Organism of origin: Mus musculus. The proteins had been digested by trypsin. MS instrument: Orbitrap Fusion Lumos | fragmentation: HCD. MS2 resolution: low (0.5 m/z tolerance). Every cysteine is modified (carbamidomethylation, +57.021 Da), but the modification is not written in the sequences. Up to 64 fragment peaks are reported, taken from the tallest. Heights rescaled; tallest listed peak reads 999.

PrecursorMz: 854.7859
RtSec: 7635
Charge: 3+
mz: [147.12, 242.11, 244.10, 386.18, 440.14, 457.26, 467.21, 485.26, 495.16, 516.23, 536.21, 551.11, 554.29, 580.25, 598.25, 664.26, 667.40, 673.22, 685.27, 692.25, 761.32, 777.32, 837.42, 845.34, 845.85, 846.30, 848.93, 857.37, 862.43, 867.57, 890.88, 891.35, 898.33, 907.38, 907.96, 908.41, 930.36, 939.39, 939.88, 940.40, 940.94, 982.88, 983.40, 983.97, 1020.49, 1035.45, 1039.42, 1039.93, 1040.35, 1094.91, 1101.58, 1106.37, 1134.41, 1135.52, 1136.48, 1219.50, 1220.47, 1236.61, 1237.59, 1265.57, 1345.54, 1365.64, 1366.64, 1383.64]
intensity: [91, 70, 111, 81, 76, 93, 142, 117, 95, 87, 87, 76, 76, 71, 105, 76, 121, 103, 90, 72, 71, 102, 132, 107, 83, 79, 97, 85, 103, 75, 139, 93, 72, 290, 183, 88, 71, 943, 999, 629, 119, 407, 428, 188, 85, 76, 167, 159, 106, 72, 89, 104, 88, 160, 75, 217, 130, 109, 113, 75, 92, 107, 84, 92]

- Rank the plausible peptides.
  ALGGSVLSPGPAGDFPGALHGLSM(ox)LPK 99%

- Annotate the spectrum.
  939.88 [y19^2]; 983.40 [y20^2]; 1039.42 [y21^2]; 467.21 [b6-18]; 890.88 [y18^2]; 667.40 [b8-18]; 485.26 [b6]; 244.10 [y2]; 1236.61 [y12]; 598.25 [b7]; 862.43 [y17^2]; 848.93 [parent-18^3]; 457.26 [a6]; 1383.64 [y13]; 147.12 [y1]; 685.27 [b8]; 386.18 [b5]; 664.26 [b15^2]; 692.25 [y13^2]; 898.33 [y8]; 580.25 [b7-18]; 761.32 [y7]; 242.11 [b3]

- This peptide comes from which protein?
  Adenosine deaminase domain-containing protein 2 (Adad2, Q9D5P4), residues 61 to 87.

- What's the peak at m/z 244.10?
  The ion y2 accounts for m/z 244.10: the last 2 residues (PK), charge 1+.

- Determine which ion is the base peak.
  Identity of m/z 939.88: y19^2 - the last 19 residues (PGPAGDFPGALHGLSMLPK), charge 2+.

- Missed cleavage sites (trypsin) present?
  Missed sites: 0.